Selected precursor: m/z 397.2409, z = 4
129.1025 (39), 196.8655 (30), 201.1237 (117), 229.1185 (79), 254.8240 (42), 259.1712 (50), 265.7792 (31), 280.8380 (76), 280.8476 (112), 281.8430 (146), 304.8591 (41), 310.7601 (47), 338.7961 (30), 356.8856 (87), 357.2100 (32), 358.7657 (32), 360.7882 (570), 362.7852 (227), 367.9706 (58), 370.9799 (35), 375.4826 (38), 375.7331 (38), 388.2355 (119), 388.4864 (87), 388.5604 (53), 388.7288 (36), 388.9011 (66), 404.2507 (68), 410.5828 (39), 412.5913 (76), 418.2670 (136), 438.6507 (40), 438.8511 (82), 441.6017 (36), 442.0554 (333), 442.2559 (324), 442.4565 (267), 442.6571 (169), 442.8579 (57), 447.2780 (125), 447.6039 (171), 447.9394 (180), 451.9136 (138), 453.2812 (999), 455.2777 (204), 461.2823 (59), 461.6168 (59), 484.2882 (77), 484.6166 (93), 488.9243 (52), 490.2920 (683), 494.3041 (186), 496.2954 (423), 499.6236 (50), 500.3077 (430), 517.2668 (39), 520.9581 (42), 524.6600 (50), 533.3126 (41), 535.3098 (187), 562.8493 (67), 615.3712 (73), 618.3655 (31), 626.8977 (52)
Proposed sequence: VEKNNSRIKLGLKS - 45%; VEKNNSRIKLGIKS - 45%
These differ only by I and L, which have the same mass.
Fragment assignments (first sequence):
| m/z | ion |
|---|---|
| 404.2507 | y4 |
| 259.1712 | y5++ |
| 615.3712 | y11++ |
| 410.5828 | y11+++ |
| 453.2812 | y12+++ |
| 496.2954 | y13+++ |
| 229.1185 | b2 |
| 357.2100 | b3 |
| 535.3098 | b9++ |
| 494.3041 | b13+++ |
| 500.3077 | y5-NH3 |
| 201.1237 | a2 |

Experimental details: This sample is of Homo sapiens origin. These peptides were analyzed without prior protease digestion. Analysis was carried out on LTQ Orbitrap Elite.